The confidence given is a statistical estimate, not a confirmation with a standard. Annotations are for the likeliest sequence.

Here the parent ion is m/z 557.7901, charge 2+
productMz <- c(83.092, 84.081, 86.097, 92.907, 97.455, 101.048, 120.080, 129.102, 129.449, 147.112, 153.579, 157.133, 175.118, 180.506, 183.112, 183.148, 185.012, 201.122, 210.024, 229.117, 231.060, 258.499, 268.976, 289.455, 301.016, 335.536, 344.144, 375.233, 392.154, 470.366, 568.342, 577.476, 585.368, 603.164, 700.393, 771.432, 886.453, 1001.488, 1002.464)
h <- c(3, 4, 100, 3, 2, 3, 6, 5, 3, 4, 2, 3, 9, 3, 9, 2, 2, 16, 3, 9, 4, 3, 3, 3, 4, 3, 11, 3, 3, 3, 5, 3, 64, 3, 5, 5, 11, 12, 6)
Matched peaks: 86.097 = imm. L/I; 175.118 = y1; 201.122 = a2; 229.117 = b2; 231.060 = int DD; 344.144 = b3; 375.233 = y3; 568.342 = y5-NH3; 585.368 = y5; 700.393 = y6; 771.432 = y7; 886.453 = y8; 1001.488 = y9
Rank 1: IDDADPLSLR
Certainty: 0.99
PTMs: none
Formula: C47H79N13O18
Precursor mass error: -0.9 ppm
Explained intensity: 74%
Backbone bonds with an ion: 7 of 9
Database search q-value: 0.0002
Source protein: Putative Peptidylprolyl isomerase (NITMOv2_4629, A0A0K2GJ80)
Taxon: Nitrospira moscoviensis
Residues the ladder does not order: P6-L7, S8-L9

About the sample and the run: The origin of the sample is Nitrospira moscoviensis. Conditions of this sample: run type: fraction series; strain: M-1; genome: NZ_CP011801.1; material: cells; medium: NOB mineral salts medium with nitrite; setting: membrane bioreactor, steady state; extract: soluble protein fraction, high pH reversed-phase fractionated; fraction: high pH fraction 2. Enzyme used for proteolysis: trypsin. The instrument used was Q Exactive.